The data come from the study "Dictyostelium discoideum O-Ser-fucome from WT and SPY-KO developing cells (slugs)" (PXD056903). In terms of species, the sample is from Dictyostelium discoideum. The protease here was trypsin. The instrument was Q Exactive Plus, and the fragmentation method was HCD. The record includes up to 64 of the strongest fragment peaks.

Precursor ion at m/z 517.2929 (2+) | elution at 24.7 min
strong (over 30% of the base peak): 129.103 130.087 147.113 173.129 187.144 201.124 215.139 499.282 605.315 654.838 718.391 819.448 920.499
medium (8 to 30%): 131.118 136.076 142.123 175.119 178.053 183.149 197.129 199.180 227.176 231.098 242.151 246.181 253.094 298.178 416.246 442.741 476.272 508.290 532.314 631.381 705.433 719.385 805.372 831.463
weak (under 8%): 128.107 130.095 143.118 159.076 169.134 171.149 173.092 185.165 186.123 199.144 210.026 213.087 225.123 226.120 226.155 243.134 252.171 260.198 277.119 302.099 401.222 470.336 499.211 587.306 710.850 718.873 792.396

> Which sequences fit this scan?
ITTLETEVK
Posterior probability: 99%
Also possible: none

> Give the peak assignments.
147.113 -> y1, 246.181 -> y2, 476.272 -> y4, 605.315 -> y5, 819.448 -> y7, 920.499 -> y8, 215.139 -> b2, 129.103 -> y1-H2O, 130.087 -> y1-NH3, 587.306 -> y5-H2O, 401.222 -> y7-H2O²⁺, 197.129 -> b2-H2O, 298.178 -> b3-H2O, 187.144 -> a2, 508.290 -> prec-H2O²⁺, 213.087 -> internal-ET-H2O, 225.123 -> internal-LE-H2O, 231.098 -> internal-ET, 243.134 -> internal-LE

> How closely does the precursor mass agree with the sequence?
Calculated m/z: 517.2924; error: +0.9 ppm.

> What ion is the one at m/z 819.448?
The signal at m/z 819.448 corresponds to y7, namely the last 7 residues (TLETEVK), charge 1+.